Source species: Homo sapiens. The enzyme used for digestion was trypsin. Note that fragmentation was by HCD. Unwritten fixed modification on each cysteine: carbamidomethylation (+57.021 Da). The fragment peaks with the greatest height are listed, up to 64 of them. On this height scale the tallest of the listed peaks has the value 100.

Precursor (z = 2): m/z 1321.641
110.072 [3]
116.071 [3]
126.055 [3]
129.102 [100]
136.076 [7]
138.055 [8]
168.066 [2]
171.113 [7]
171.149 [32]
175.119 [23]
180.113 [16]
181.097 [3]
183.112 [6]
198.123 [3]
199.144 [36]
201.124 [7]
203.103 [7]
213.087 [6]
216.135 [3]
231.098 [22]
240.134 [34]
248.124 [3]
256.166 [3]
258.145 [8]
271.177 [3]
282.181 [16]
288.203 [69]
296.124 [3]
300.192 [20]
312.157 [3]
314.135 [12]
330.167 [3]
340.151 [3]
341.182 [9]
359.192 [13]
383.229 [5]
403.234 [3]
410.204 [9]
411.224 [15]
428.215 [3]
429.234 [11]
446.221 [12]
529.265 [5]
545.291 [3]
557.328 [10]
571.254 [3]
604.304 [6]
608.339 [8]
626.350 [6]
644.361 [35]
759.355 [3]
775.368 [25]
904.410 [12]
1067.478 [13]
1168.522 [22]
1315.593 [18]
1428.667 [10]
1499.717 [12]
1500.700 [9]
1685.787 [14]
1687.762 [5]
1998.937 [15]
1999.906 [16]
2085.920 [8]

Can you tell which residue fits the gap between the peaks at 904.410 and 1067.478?
With a residue mass of 163.063, tyrosine (Y) matches the gap of 163.068.

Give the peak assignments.
y1 +R 175.119, y2 +I 288.203, y3 +D 403.234, y5 +SN 604.304, y7 +GN 775.368, y8 +E 904.410, y9 +Y 1067.478, y10 +T 1168.522, y11 +F 1315.593, y12 +L 1428.667, y13 +A 1499.717, y14 +W 1685.787, y17 +PTD 1998.937, b2 +VV 199.144, b3 +T 300.192, b4 +E 429.234, b5 +K 557.328, b6 +S 644.361, y2-NH3 271.177, b3-H2O 282.181, b4-H2O 411.224, b6-H2O 626.350, a2 171.149, int VT-H2O 183.112, int KS-H2O 198.123, int VT 201.124, int TE-CO 203.103, int TE-H2O 213.087, int KS 216.135, int TE 231.098, int EK-H2O 240.134, int EK 258.145, int PTD-H2O 296.124, int VTE-H2O 312.157, int PTD 314.135, int VTE 330.167, int TEK-H2O 341.182, int TEK 359.192, int TEKS 446.221, int PTDWA 571.254, Y immonium 136.076

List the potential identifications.
1. VVTEKSPTDWALFTYEGNSNDIR [almost certain, 99%]

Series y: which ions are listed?
y1, y2, y3, y5, y7, y8, y9, y10, y11, y12, y13, y14 and y17.